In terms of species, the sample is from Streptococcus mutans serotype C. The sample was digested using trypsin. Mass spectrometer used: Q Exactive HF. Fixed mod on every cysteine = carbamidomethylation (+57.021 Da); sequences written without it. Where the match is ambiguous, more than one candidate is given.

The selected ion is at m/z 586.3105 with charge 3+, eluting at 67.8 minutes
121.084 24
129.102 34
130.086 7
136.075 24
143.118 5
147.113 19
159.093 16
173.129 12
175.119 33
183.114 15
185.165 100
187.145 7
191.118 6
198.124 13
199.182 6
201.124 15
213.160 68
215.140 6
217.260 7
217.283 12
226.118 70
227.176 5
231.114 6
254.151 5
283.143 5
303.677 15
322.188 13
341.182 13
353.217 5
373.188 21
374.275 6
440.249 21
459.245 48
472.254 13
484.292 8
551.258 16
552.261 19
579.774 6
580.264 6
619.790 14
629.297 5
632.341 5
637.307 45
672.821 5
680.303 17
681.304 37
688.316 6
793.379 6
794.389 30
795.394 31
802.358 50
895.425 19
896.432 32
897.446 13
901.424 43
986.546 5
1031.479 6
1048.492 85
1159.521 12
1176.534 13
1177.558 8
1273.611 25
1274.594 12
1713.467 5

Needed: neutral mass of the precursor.
The expression (m/z − 1.00728) × 3 evaluates to 1755.910 Da.

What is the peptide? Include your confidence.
{"VLISAPQFVNNDHFR": "confident"}

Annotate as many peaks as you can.
185.165 [a2]; 1048.492 [y8]; 226.118 [internal PQ]; 213.160 [b2]; 802.358 [y6]; 459.245 [y3]; 637.307 [y10++]; 901.424 [y7]; 175.119 [y1]; 1273.611 [y10]; 373.188 [internal PQF]; 183.114 [internal IS-H2O]; 201.124 [internal IS]; 198.124 [internal PQ-CO]; 322.188 [y2]; 472.254 [internal PQFV]; 173.129 [internal IS-CO]; 1159.521 [y9-NH3]; 1031.479 [y8-NH3]; 199.182 [internal LI-CO]; 579.774 [y9-H2O++]; 580.264 [y9-NH3++]; 688.316 [y5]; 227.176 [internal LI]; 672.821 [y11++]

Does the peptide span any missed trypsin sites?
No missed cleavages.

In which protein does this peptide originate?
DNA polymerase III PolC-type (polC, Q8DWE0), residues 124 to 138.